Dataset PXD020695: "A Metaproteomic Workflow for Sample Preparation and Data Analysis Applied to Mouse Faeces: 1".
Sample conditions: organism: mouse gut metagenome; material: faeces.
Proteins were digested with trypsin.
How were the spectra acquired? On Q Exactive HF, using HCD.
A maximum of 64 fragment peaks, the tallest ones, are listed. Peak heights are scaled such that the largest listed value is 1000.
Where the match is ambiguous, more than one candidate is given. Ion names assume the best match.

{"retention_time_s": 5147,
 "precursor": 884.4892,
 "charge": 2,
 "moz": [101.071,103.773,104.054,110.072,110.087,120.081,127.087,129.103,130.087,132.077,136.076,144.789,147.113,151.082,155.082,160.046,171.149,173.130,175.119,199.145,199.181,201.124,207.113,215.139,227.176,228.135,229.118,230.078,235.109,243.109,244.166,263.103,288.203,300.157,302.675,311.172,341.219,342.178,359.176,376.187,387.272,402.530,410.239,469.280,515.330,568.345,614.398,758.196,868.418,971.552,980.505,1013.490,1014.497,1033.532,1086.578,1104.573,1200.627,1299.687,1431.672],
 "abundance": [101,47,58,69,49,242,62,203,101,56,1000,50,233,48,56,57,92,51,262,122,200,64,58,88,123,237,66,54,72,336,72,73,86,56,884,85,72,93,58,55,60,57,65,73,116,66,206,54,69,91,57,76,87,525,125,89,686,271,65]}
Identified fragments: 175.119: y1, 288.203: y2, 387.272: y3, 515.330: y4, 614.398: y5, 971.552: y8, 1086.578: y9, 1200.627: y10, 1299.687: y11, 227.176: b2, 341.219: b3, 469.280: b4, 568.345: b5, 199.181: a2, 342.178: internal NQV, 101.071: imm. Q
Interpretation: ILNQVNDDELVQVIR (confidence 0.99)
Error: +6.3 ppm
Matched intensity: 30%
Neutral mass: 1766.964 Da
Residues whose order the peaks leave open: D8-L10